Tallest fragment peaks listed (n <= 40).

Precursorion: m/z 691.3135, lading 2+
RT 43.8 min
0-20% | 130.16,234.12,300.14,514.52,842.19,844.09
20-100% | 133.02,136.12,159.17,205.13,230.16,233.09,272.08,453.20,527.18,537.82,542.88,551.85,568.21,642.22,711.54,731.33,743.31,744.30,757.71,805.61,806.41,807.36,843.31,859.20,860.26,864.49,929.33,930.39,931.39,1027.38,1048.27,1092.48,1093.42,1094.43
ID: GTMYWTDSGLDK[+8.0142] (99%)
Modifications: a heavy SILAC label on K12
Monoisotopic mass: 1380.6111 Da
Error: +1.0 ppm
Precursor neutral mass: 1380.612 Da
Annotated peaks: 136.12 (Y immonium) | 272.08 (b3-H2O+) | 453.20 (b4+) | 527.18 (y5+) | 642.22 (y6+) | 743.31 (y7+) | 744.30 (y7+ M+1) | 929.33 (y8+) | 1092.48 (y9+) | 1093.42 (y9+ M+1)

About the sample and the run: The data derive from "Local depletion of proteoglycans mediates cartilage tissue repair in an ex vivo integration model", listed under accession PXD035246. The specimen is from Sus scrofa domesticus. Recorded for this sample: material: articular cartilage explant; medium: SILAC DMEM with 10% dialyzed FBS, heavy arginine and lysine. Proteins were proteolysed with trypsin. Acquisition details: instrument Orbitrap Fusion Lumos, fragmentation HCD. Expect fragment mass errors of up to 0.5 m/z.